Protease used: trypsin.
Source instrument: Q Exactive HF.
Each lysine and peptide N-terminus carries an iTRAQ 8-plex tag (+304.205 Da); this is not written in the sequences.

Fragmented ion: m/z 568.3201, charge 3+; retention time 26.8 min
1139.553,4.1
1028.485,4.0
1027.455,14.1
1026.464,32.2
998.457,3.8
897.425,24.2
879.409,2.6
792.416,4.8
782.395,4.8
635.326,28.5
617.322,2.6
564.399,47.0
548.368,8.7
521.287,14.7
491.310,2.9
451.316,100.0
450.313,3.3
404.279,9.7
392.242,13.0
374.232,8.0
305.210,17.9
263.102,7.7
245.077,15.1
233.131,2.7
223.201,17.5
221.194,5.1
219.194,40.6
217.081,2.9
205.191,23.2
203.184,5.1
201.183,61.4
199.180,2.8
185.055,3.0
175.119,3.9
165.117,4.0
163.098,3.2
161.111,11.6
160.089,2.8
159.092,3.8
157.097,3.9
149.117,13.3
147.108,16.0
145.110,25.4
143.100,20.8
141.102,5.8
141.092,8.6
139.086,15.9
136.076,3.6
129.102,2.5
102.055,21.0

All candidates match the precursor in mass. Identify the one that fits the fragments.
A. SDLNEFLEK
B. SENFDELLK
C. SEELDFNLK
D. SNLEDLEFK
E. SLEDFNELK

Selected: B, SENFDELLK. Number of matched b and y ions: 2 for A, 9 for B, 5 for C, 2 for D and 4 for E.

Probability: 99%
Fragment annotation:
E immonium 102.055
whole tag 305.210
b1+ 392.242
y1+ 451.316
b2+ 521.287
y2+ 564.399
b3-H2O+ 617.322
b3+ 635.326
b4+ 782.395
b5-H2O+ 879.409
b5+ 897.425
b6+ 1026.464
b7+ 1139.553